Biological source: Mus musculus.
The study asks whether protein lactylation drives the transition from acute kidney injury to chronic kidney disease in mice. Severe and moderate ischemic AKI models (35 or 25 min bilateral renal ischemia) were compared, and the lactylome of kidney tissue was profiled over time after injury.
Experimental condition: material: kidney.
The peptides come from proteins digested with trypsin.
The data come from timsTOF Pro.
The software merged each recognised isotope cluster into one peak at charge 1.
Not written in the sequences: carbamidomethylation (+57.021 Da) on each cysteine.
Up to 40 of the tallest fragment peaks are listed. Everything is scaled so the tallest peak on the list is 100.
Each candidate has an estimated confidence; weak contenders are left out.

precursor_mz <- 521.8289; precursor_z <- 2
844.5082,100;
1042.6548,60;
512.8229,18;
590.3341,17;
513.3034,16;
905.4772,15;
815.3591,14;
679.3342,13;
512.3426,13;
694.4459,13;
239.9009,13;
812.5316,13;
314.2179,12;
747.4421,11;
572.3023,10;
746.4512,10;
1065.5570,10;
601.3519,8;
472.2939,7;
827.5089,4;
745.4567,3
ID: VVVK(hib)SLSPK
Confidence: likely, 80%
Measured neutral mass: 1041.643 Da
Fragment matches:
mz,ion
745.4567,y6
844.5082,y7 +V
472.2939,y8++ +V
512.3426,b4
513.3034,y5-H2O
694.4459,b6-H2O
512.8229,p-H2O++
1042.6548,p